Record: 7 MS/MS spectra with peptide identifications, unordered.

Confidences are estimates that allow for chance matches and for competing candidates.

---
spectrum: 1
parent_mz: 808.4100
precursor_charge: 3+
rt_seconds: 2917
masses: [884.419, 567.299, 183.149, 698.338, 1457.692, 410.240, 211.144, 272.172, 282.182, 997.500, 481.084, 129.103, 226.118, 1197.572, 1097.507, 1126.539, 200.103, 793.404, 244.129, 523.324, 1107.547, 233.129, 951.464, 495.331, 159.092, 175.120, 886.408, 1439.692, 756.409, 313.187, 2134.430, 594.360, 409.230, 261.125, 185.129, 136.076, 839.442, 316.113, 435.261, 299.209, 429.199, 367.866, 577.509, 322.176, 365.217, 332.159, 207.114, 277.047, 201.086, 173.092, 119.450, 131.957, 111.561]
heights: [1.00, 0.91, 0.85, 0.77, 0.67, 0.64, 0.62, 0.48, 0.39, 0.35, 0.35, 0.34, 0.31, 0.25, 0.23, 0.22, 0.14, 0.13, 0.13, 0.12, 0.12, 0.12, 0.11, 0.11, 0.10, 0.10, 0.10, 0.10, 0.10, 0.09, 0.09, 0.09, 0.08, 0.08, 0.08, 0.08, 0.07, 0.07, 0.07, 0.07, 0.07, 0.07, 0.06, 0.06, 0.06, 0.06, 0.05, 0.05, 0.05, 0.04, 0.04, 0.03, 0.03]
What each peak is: 175.120 y1 +R, 272.172 y2 +P, 409.230 y3 +H, 567.299 y5 +GT, 698.338 y6 +M, 884.419 y7 +W, 997.500 y8 +L, 1126.539 y9 +E, 1197.572 y10 +A, 1457.692 y12 +PY, 793.404 y13^2 +K, 211.144 b2 +PL, 282.182 b3 +A, 410.240 b4 +Q, 523.324 b5 +I, 594.360 b6 +A, 1439.692 y12-H2O, 183.149 a2, 495.331 a5, 173.092 int AE-CO, 185.129 int LA, 200.103 int AQ, 201.086 int AE, 233.129 int PY-CO, 244.129 int DK, 261.125 int PY, 313.187 int LAQ, 316.113 int AED, 332.159 int PYA, 429.199 int IAED, 136.076 Y immonium, 159.092 W immonium
Rank 1: PLAQIAEDKPYAELWMGTHPR 99%
Calculated monoisotopic mass: 2422.2104 Da
Species: Homo sapiens

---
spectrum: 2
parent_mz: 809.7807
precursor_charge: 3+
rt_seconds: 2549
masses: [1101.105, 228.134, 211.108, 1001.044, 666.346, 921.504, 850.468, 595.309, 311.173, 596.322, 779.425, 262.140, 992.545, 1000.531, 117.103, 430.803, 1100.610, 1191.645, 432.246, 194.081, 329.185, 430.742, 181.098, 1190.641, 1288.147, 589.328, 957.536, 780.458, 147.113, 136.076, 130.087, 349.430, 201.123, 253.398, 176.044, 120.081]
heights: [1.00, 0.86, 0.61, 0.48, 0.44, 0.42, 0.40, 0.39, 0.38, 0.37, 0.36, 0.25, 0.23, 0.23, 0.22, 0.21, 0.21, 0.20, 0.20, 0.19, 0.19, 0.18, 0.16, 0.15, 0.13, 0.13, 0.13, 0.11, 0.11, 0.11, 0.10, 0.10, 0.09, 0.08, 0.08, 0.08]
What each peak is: 147.113 y1 +K, 262.140 y2 +D, 432.246 y4 +GL, 595.309 y5 +Y, 666.346 y6 +A, 779.425 y7 +L, 850.468 y8 +A, 921.504 y9 +A, 992.545 y10 +A, 1190.641 y12 +PT, 130.087 y1-NH3, 136.076 Y immonium, 1191.645 y12 isotope
Rank 1: (+42.01)-SGLNVLRVINEPTAAALAYGLDK 90%
Calculated monoisotopic mass: 2426.3169 Da
Species: Homo sapiens

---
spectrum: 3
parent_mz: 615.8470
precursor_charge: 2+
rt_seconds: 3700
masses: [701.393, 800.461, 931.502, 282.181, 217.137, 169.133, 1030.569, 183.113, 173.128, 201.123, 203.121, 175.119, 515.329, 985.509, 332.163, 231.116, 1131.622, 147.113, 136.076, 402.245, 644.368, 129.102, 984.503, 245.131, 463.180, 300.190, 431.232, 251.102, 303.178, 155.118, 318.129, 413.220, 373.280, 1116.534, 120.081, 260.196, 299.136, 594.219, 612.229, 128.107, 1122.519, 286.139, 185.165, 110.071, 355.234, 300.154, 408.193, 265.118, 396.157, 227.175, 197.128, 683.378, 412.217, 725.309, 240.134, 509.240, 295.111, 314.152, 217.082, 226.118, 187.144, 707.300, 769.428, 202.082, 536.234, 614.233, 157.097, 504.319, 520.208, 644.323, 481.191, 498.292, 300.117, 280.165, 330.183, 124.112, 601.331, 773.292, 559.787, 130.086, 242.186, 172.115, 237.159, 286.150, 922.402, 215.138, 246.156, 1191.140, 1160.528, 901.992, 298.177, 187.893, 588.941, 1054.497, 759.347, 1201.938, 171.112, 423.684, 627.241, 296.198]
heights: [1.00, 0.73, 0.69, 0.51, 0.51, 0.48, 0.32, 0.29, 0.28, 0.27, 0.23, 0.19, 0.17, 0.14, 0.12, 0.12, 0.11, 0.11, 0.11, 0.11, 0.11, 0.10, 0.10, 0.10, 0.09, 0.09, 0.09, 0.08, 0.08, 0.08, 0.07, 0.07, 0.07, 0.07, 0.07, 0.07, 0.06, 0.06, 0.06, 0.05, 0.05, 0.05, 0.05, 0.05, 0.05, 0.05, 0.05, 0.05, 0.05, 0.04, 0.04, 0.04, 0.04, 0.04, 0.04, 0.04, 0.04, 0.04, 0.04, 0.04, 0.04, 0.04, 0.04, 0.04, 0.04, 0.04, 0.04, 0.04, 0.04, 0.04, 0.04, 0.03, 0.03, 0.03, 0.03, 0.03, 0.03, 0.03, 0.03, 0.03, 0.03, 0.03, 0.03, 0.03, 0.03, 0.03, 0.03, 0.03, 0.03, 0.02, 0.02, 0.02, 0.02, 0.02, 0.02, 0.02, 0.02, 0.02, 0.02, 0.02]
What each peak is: 175.119 y1 +R, 246.156 y2 +A, 303.178 y3 +G, 402.245 y4 +V, 515.329 y5 +L, 644.368 y6 +E, 701.393 y7 +G, 800.461 y8 +V, 931.502 y9 +M, 1030.569 y10 +V, 1131.622 y11 +T, 201.123 b2 +VT, 300.190 b3 +V, 431.232 b4 +M, 286.150 y3-NH3, 683.378 y7-H2O, 183.113 b2-H2O, 282.181 b3-H2O, 413.220 b4-H2O, 173.128 a2, 129.102 int VG-CO, 157.097 int VG, 203.121 int VM-CO, 231.116 int VM, 286.139 int VGE, 300.154 int GEL, 314.152 int TVM-H2O, 330.183 int VMV, 332.163 int TVM
Rank 1: VTVMVGELVGAR 99%
Calculated monoisotopic mass: 1229.6802 Da
Species: Homo sapiens

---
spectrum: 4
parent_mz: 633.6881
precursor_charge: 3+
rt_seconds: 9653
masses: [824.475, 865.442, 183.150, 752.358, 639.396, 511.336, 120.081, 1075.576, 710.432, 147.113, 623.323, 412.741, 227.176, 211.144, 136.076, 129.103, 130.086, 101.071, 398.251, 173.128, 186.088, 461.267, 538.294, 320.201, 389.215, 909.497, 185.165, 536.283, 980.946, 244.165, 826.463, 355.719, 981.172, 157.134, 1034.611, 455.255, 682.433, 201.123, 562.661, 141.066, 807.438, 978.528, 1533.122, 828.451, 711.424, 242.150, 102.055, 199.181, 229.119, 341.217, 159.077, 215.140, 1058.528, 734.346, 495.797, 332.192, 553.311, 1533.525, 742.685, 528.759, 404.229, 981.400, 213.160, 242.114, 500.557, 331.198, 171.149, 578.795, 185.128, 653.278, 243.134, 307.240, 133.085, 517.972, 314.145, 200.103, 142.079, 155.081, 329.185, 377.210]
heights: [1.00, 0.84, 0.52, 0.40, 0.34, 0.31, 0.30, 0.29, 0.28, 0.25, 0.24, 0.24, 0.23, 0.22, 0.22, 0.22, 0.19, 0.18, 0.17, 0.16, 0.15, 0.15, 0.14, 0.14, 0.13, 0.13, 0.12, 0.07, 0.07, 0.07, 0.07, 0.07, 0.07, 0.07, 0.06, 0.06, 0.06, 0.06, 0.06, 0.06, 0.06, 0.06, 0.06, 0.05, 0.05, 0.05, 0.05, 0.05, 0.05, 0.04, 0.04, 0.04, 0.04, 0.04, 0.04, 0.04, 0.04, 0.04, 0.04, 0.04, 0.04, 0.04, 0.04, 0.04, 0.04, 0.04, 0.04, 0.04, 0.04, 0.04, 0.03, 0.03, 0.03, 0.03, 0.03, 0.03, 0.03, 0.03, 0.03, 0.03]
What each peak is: 147.113 y1 +K, 332.192 y3 +NA, 389.215 y4 +G, 536.283 y5 +F, 752.358 y7 +ES, 865.442 y8 +L, 978.528 y9 +I, 1075.576 y10 +P, 538.294 y10^2, 398.251 b3 +RQL, 511.336 b4 +L, 639.396 b5 +Q, 320.201 b5^2, 710.432 b6 +A, 355.719 b6^2, 824.475 b7 +N, 412.741 b7^2, 461.267 b8^2 +P, 1034.611 b9 +I, 129.103 y1-H2O, 130.086 y1-NH3, 201.123 y2-NH3, 734.346 y7-H2O, 404.229 b7-NH3^2, 682.433 a6, 183.150 int PI-CO, 186.088 int AN, 199.181 int LL-CO, 200.103 int QA, 211.144 int PI, 215.140 int LE-CO, 227.176 int LL, 242.150 int QL, 243.134 int LE, 314.145 int QAN, 101.071 Q immonium, 102.055 E immonium, 120.081 F immonium
Rank 1: RQLLQANPILESFGNAK 99%
Calculated monoisotopic mass: 1898.0374 Da
Species: Homo sapiens

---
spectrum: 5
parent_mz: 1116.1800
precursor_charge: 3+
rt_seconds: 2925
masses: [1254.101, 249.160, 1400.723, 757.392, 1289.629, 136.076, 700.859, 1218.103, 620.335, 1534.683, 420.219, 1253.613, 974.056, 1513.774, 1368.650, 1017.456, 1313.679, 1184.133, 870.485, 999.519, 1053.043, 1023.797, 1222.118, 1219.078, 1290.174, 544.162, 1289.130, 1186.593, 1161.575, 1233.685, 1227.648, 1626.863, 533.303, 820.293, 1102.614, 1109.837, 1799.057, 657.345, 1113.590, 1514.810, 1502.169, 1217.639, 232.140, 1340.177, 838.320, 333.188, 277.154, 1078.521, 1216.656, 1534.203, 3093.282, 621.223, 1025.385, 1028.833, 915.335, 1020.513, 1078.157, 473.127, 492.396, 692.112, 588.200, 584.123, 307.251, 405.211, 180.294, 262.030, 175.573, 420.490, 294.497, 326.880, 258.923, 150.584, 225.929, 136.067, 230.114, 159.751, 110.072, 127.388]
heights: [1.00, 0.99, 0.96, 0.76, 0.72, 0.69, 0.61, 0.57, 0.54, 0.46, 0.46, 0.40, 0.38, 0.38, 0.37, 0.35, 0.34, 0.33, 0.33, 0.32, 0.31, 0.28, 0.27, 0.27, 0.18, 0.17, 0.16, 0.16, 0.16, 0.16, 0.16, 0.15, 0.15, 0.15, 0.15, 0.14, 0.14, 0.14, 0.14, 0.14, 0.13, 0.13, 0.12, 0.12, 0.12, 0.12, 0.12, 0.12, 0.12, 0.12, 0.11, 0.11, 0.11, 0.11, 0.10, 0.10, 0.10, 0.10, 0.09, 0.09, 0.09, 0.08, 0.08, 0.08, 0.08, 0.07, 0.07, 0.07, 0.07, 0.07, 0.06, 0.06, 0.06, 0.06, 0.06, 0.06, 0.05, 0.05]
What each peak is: 232.140 y2 +GR, 333.188 y3 +T, 420.219 y4 +S, 533.303 y5 +L, 620.335 y6 +S, 757.392 y7 +H, 870.485 y8 +L, 999.519 y9 +E, 1313.679 y12 +SNL, 657.345 y12^2, 1400.723 y13 +S, 700.859 y13^2, 1513.774 y14 +I, 1626.863 y15 +L, 1218.103 y22^2, 1253.613 y23^2 +A, 1289.130 y24^2 +A, 230.114 int TQ, 110.072 H immonium, 136.076 Y immonium
Rank 1: YC(+57.02)C(+57.02)GAGTAADTDM(+15.99)TTQLISSNLELHSLSTGR 90%
Calculated monoisotopic mass: 3345.4912 Da
Species: Homo sapiens

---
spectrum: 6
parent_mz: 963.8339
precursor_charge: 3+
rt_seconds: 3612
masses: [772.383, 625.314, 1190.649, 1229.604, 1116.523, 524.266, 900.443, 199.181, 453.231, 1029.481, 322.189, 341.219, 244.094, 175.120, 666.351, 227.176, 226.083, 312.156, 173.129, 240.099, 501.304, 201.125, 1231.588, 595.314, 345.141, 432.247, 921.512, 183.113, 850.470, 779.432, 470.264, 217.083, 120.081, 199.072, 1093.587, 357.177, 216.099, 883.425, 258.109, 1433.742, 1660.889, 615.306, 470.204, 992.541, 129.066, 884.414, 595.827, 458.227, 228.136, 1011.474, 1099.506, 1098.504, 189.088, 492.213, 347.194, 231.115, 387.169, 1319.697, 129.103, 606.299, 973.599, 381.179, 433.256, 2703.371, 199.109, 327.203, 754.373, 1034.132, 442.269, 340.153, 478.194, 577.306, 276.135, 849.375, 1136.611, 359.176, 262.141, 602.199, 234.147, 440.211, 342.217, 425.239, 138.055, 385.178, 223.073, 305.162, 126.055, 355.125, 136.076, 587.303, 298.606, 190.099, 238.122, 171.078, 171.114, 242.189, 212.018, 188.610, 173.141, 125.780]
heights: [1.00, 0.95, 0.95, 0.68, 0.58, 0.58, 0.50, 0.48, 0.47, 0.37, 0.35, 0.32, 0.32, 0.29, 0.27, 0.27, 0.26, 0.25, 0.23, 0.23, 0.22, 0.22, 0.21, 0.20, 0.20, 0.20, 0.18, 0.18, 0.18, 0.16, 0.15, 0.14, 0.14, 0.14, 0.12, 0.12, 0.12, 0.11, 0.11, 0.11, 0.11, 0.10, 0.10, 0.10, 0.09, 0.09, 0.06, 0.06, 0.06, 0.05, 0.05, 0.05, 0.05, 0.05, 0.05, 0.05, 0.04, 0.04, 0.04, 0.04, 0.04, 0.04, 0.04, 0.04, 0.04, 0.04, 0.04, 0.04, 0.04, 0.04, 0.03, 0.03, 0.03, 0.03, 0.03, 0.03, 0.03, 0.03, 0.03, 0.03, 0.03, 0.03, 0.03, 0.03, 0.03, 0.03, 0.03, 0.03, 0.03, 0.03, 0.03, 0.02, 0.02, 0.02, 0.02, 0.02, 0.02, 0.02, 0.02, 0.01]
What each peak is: 175.120 y1 +R, 322.189 y2 +F, 453.231 y3 +M, 524.266 y4 +A, 625.314 y5 +T, 772.383 y6 +F, 900.443 y7 +Q, 1029.481 y8 +E, 1116.523 y9 +S, 305.162 y2-NH3, 754.373 y6-H2O, 883.425 y7-NH3, 1011.474 y8-H2O, 1098.504 y9-H2O, 345.141 int SEQ, 492.213 int SEQF, 120.081 F immonium, 1099.506 y9-H2O isotope
Rank 1: (+42.01)-FIGNNTAIQELFKRVSEQFTAMFR 90%
Calculated monoisotopic mass: 2888.4643 Da
Species: Homo sapiens

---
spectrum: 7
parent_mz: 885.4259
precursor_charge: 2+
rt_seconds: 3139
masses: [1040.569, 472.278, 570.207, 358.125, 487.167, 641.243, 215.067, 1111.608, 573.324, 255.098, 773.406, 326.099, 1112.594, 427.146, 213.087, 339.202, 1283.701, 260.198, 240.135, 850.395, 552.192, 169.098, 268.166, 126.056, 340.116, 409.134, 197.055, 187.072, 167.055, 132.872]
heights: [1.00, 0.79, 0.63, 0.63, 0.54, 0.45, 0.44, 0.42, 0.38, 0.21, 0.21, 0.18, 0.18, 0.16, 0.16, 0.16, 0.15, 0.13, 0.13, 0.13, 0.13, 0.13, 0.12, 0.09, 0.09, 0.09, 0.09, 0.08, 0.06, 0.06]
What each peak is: 260.198 y2 +IK, 472.278 y4 +PD, 573.324 y5 +T, 773.406 y7 +AE, 1040.569 y10 +PAV, 1111.608 y11 +A, 1283.701 y13 +TA, 240.135 int AAP, 268.166 int PAV, 339.202 int APAV
Rank 1: (+42.01)-EWETAAPAVAETPDIK 90%
Calculated monoisotopic mass: 1768.8519 Da
Species: Homo sapiens

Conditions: Sampled organism(s): Homo sapiens. Fragmentation was done with HCD.